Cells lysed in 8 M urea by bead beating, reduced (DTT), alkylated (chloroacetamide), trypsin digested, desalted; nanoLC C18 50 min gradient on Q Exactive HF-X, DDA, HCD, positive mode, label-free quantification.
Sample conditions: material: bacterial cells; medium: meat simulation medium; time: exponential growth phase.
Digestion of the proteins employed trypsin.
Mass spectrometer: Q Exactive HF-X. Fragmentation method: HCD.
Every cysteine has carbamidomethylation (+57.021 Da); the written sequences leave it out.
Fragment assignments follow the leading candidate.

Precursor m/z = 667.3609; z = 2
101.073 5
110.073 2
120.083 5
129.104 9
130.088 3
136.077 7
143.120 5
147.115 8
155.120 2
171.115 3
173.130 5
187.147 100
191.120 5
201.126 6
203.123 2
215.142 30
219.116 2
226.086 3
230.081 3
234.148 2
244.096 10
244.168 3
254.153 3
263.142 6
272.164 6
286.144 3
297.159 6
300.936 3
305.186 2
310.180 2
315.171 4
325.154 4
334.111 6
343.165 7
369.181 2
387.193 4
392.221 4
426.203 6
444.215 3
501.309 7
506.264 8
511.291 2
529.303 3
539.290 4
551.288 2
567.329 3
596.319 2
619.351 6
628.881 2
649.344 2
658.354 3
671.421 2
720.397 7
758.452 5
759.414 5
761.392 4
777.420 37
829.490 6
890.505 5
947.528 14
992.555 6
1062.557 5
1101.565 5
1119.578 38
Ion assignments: 147.115 [y(1) +K], 305.186 [y(3) +GT], 392.221 [y(4) +S], 506.264 [y(5) +N], 619.351 [y(6) +L], 720.397 [y(7) +T], 777.420 [y(8) +G], 890.505 [y(9) +L], 947.528 [y(10) +G], 1062.557 [y(11) +D], 1119.578 [y(12) +G], 215.142 [b(2) +TL], 272.164 [b(3) +G], 387.193 [b(4) +D], 444.215 [b(5) +G], 129.104 [y(1)-H2O], 130.088 [y(1)-NH3], 759.414 [y(8)-H2O], 1101.565 [y(12)-H2O], 551.288 [y(12)-H2O++], 254.153 [b(3)-H2O], 369.181 [b(4)-H2O], 426.203 [b(5)-H2O], 539.290 [b(6)-H2O], 187.147 [a(2)], 244.168 [a(3)], 658.354 [p-H2O++], 143.120 [int. LG-CO], 171.115 [int. LG], 230.081 [int. GDG], 286.144 [int. LGD], 297.159 [int. LNS-H2O], 315.171 [int. LNS], 343.165 [int. LGDG]
Call: TLGDGLGTLNSGTK
Estimated probability: 99%
Modified residues: none
Molecular formula: C55H96N16O22
Precursor error: +14.0 ppm
Cleavages seen: 11 of 13
Protein match: YhgE/Pip domain-containing protein (RAK27_01965, A0AAW9K0X0)
Position in protein: 581-594
Species: Carnobacterium maltaromaticum
Observed mass: 1332.707 Da
Order not fixed by the main ion series: T1-L2, G12-T13